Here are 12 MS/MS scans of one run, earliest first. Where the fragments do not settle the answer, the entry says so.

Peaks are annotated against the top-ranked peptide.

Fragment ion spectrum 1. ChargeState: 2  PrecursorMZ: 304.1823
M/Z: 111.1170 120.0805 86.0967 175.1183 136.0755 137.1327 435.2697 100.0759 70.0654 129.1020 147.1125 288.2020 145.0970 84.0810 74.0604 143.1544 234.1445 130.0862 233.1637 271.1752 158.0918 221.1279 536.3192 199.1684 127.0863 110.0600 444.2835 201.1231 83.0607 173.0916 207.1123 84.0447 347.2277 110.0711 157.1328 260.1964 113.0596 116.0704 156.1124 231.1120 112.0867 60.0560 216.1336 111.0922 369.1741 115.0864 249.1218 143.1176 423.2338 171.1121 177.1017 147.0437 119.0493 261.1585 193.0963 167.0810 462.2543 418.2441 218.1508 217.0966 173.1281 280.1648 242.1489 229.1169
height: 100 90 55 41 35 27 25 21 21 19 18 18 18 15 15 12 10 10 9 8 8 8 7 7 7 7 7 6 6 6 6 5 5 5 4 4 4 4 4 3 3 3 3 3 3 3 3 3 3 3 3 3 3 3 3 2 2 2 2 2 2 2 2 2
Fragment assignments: none
Candidate: unassigned

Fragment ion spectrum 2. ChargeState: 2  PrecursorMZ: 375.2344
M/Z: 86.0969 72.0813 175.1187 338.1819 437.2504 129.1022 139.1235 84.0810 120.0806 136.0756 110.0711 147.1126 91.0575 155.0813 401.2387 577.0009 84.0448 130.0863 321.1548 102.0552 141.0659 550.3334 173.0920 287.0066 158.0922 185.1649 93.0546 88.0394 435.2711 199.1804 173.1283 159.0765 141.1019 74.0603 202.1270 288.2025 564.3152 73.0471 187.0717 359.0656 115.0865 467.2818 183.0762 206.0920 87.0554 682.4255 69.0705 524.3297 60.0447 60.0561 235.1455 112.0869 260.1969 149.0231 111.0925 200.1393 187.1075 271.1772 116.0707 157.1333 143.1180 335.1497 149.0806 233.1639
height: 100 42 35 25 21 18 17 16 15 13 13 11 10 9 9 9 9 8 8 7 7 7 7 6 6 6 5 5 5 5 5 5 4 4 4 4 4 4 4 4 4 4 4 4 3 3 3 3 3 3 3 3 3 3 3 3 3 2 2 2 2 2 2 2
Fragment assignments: none
Candidate: not identified

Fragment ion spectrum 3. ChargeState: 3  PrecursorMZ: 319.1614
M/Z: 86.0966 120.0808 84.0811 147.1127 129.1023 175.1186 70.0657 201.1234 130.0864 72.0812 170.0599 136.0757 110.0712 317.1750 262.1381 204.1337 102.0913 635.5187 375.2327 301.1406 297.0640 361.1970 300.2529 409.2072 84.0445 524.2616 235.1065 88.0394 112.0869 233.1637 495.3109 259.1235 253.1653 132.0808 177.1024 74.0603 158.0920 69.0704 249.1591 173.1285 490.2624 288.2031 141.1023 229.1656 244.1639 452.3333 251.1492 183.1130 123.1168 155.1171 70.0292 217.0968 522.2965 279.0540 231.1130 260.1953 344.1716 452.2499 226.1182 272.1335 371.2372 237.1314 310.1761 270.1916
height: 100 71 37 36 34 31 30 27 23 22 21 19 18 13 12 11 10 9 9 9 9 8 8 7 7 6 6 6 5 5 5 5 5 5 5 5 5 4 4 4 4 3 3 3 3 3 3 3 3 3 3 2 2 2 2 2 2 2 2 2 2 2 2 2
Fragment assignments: none
Candidate: no confident match

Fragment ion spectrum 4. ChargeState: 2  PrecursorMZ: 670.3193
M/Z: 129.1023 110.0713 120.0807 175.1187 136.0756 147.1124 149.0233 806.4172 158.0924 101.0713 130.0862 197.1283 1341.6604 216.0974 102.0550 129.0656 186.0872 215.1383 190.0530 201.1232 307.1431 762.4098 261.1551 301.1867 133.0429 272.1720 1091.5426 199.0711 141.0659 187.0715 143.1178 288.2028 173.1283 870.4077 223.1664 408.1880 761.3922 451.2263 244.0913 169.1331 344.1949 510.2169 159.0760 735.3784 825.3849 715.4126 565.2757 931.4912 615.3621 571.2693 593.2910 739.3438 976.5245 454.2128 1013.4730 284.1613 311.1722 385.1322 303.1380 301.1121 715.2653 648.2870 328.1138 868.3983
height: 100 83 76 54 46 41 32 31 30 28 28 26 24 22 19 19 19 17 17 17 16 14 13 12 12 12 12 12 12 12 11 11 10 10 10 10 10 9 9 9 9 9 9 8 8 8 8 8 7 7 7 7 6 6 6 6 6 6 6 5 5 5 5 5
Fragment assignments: 129.1023 [y1-H2O], 120.0807 [immonium F], 147.1124 [y1], 130.0862 [y1-NH3], 216.0974 [b2], 102.0550 [immonium E], 261.1551 [y3], 199.0711 [b2-NH3], 408.1880 [y4], 761.3922 [y8-CH4SO], 825.3849 [y8], 931.4912 [y10-CH4SO], 385.1322 [b4-NH3], 328.1138 [b3-NH3]
Candidate: TNEGLGFNVM[+15.9949]GGK
Estimated confidence: highly likely, 85%
Not ruled out: other, less likely, 15%

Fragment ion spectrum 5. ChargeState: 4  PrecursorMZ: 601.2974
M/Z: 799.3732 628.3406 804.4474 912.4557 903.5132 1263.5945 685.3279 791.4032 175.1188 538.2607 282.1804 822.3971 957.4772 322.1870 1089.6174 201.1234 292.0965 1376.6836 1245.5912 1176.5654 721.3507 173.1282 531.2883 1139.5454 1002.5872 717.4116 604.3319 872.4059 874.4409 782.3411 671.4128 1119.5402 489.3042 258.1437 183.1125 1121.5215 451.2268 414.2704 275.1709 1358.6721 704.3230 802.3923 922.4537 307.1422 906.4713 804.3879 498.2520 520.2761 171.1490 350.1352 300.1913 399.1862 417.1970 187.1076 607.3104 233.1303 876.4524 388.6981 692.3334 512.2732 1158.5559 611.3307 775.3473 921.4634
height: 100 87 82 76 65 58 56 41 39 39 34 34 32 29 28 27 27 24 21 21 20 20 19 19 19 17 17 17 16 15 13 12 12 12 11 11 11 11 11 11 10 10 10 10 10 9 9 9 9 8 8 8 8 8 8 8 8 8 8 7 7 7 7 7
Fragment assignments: none
Candidate: no reliable match
Part of the spectrum fits: SGM[+15.9949]LNFSEFR [z=2] - 175.1188 [y1], 292.0965 [b3], 322.1870 [y2], 451.2268 [y3], 538.2607 [y4], 685.3279 [y5], 799.3732 [y6], 912.4557 [y7]

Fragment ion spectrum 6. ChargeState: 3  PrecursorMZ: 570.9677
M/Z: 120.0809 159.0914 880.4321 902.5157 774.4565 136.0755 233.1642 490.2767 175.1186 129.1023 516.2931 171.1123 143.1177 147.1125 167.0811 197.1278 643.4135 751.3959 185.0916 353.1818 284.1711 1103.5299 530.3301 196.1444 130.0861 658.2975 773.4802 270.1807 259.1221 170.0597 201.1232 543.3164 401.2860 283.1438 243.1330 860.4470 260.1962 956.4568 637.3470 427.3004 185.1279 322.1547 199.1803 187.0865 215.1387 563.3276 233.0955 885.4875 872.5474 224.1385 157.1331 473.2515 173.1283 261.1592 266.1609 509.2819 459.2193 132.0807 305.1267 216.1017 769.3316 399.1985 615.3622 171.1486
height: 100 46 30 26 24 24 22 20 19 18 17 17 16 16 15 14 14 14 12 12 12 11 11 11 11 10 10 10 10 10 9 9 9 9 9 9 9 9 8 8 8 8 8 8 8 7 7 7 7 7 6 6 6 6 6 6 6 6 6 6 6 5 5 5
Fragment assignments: none
Candidate: no confident match

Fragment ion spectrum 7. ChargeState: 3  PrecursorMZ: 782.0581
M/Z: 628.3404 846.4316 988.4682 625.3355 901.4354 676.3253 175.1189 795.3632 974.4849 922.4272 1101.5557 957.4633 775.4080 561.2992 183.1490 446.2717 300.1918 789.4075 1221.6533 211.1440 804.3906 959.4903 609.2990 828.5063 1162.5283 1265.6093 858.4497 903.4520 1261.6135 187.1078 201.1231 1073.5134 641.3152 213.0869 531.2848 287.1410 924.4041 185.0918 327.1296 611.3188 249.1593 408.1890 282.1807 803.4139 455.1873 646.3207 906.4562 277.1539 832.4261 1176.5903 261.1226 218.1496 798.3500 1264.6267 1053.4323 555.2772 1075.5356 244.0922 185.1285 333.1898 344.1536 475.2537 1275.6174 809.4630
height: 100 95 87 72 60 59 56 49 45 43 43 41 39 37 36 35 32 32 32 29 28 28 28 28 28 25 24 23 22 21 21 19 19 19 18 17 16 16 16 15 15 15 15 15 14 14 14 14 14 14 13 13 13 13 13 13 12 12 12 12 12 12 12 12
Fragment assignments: none
Candidate: no reliable match
Part of the spectrum fits: AFVHWYVGEGM[+15.9949]EEGEFSEAR [z=3] - 175.1189 [y1], 609.2990 [y5], 641.3152 [b5], 795.3632 [y7], 903.4520 [b7], 924.4041 [y8]

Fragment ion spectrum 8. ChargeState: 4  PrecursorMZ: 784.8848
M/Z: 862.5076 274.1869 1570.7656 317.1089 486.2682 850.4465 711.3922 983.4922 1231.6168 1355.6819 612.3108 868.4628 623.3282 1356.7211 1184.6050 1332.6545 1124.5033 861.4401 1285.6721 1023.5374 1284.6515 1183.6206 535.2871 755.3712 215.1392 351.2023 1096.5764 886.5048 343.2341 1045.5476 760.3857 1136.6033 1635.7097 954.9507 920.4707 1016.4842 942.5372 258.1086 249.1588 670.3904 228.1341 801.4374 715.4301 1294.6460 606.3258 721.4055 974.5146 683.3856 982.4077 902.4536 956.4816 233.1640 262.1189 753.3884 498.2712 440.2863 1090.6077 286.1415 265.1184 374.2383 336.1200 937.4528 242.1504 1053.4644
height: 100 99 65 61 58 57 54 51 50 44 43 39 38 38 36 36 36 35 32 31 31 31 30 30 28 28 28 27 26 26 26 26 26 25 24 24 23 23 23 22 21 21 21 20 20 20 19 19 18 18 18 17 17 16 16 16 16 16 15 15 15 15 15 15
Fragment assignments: none
Candidate: unassigned

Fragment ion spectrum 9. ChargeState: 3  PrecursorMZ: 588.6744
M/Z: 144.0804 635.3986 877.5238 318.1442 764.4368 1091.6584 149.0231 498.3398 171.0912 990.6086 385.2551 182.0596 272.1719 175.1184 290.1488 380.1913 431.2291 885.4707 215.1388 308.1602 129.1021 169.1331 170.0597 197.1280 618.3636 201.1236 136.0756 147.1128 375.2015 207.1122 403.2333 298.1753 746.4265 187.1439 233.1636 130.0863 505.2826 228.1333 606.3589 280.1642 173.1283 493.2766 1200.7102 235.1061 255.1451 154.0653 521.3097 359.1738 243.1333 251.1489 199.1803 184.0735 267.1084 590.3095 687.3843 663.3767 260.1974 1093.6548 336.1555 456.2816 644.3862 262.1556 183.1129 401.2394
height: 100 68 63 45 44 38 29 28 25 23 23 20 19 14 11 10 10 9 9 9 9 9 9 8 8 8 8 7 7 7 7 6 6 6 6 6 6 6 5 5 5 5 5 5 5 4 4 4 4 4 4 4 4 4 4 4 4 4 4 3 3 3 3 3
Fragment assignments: none
Candidate: none found

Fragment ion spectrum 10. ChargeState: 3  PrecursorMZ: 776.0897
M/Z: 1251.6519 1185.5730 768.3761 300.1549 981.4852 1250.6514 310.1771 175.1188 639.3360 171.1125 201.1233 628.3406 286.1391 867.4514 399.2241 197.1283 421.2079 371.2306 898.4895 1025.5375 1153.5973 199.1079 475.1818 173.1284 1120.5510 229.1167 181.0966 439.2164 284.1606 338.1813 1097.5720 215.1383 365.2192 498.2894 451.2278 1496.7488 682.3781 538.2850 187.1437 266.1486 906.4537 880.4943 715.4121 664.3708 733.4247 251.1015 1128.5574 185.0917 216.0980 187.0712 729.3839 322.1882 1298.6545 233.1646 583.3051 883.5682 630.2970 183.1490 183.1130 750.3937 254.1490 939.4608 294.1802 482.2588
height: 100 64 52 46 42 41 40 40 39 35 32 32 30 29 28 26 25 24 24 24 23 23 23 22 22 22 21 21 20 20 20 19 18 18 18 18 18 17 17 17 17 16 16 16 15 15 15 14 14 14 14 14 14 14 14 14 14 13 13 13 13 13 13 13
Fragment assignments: 175.1188 [y1], 201.1233 [b2], 173.1284 [a2], 284.1606 [b3-H2O], 729.3839 [b7], 183.1130 [b2-H2O]
Candidate: VTTAARERILHAGGEIITFDR
Estimated confidence: less likely, 35%
Not ruled out: other, more likely than not, 65%

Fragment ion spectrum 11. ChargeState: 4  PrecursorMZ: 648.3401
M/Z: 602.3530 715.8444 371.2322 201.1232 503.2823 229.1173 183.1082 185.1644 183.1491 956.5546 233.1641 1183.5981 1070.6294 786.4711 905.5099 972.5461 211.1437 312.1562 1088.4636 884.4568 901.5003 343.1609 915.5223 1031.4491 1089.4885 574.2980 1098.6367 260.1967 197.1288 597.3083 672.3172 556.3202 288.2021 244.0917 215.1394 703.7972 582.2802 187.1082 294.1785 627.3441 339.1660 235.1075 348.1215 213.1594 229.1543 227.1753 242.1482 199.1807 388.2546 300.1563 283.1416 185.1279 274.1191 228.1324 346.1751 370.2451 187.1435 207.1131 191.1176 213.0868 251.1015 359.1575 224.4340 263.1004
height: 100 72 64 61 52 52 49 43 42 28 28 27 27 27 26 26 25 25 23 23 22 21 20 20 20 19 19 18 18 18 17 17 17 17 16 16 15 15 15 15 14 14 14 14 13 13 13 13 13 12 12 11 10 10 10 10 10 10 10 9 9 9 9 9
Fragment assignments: 602.3530 [y5], 371.2322 [y3-NH3], 503.2823 [y4], 786.4711 [y7], 901.5003 [y8], 343.1609 [internal VDQ], 260.1967 [y2], 348.1215 [internal TMD], 388.2546 [y3], 300.1563 [internal LDA], 370.2451 [y3-H2O]
Candidate: NVKPEHYLTTMDFLDAIVDQLK
Estimated confidence: highly likely, 90%

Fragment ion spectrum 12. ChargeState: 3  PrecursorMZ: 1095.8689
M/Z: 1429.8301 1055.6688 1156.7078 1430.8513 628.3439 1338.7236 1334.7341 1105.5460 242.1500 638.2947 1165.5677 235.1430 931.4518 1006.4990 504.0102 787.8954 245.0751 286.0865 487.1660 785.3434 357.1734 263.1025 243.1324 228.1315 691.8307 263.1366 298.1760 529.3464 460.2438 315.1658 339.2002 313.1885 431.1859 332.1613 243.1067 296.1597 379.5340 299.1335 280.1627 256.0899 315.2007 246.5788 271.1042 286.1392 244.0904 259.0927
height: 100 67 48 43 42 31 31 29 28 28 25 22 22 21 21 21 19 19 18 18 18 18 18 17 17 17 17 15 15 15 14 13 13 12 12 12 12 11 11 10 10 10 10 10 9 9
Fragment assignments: none
Candidate: unidentified

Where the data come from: The sample derives from Schistosoma mansoni. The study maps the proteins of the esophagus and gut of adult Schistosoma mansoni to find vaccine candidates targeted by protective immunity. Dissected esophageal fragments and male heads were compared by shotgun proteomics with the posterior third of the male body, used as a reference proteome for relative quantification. Sample details: material: male head; time: adult, 45 days after mouse infection; sex: male. The enzyme used for digestion was trypsin.